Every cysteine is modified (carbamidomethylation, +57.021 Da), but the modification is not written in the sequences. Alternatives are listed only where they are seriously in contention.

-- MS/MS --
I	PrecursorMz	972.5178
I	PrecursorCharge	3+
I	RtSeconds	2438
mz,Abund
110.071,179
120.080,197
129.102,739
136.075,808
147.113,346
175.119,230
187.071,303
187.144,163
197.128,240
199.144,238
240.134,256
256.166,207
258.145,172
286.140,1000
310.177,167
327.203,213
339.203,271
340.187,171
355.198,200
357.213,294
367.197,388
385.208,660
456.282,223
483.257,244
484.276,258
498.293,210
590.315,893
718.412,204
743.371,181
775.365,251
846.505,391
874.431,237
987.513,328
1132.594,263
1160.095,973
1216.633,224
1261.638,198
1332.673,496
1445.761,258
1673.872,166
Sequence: EGVVVLPSGLQYEVIAEGNDKKPSATSK
How sure: 0.99
Alternative assignments: none close
Modified residues: none | Elemental formula: C128H211N33O44 | Calculated monoisotopic mass: 2914.5288 Da | Mass error: +1.0 ppm | Intensity explained: 76% | Bonds covered: 14 of 27 | Order taken from the database: E1-G2, P7-Y12, E13-V14, G18-D20, P23-S27
What each peak is:
147.113 y1
590.315 y6
718.412 y7
846.505 y8
1132.594 y11
1261.638 y12
1332.673 y13
1445.761 y14
1673.872 y16
1160.095 y22++
1216.633 y23++
187.071 b2
286.140 b3
385.208 b4
484.276 b5
129.102 y1-H2O
367.197 b4-H2O
258.145 a3
357.213 a4
456.282 a5
199.144 internal-VV
256.166 internal-GVV
355.198 internal-LPSG
483.257 internal-PSGLQ
136.075 Imm-Y

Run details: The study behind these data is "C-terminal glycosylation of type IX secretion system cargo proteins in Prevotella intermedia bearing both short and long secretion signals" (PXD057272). Organism of origin: Prevotella intermedia ATCC 25611 = DSM 20706. The sample was digested using trypsin. Spectra were acquired on Orbitrap Fusion Lumos.